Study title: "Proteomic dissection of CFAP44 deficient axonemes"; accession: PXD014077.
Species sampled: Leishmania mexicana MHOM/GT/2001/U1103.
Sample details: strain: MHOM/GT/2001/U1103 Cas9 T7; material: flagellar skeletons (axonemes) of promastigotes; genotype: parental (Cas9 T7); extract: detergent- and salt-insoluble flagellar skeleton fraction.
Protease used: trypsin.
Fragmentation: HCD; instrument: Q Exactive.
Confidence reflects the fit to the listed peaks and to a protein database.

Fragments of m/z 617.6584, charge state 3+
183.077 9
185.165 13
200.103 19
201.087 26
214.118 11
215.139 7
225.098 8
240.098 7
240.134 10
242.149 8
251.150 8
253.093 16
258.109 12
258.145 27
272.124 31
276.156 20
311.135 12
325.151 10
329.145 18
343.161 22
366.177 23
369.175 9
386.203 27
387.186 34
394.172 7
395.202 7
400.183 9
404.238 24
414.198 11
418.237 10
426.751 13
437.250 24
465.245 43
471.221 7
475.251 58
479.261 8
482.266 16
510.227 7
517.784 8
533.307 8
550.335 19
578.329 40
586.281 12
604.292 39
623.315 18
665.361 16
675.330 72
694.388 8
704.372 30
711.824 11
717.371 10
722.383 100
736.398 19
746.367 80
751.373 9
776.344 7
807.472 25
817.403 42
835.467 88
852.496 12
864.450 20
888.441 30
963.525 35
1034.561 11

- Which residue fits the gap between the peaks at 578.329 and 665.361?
  With a residue mass of 87.032, serine (S) matches the gap of 87.032.

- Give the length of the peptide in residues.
  18 residues long.

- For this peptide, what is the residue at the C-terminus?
  That is lysine (K).

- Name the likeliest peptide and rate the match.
  * VLDHISGLQAAAAEAQEK (0.99)

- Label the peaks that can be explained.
  183.08: int AE-H2O, 185.17: a2, 200.10: int QA, 201.09: int AE, 214.12: int AAA, 225.10: int DH-CO, 240.10: int QE-H2O, 242.15: int LQ, 251.15: int HI, 253.09: int DH, 258.11: int QE, 258.15: y2-H2O, 272.12: int AAE, 276.16: y2, 311.14: int EAQ-H2O, 329.15: int EAQ, 343.16: int AAAE, 366.18: int LDH, 386.20: y3-H2O, 387.19: y3-NH3, 395.20: int HISG, 400.18: int AEAQ, 418.24: b8^2, 437.25: a4, 465.25: b4, 475.25: y4, 479.26: int LDHI, 482.27: b9^2, 517.78: b10^2, 550.34: a5, 578.33: b5, 586.28: y5-H2O, 604.29: y5, 665.36: b6, 675.33: y6, 694.39: a7, 704.37: b7-H2O, 722.38: b7, 746.37: y7, 807.47: a8, 817.40: y8, 835.47: b8, 888.44: y9, 963.53: b9, 1034.56: b10

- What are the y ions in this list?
  y2, y4, y5, y6, y7, y8 and y9.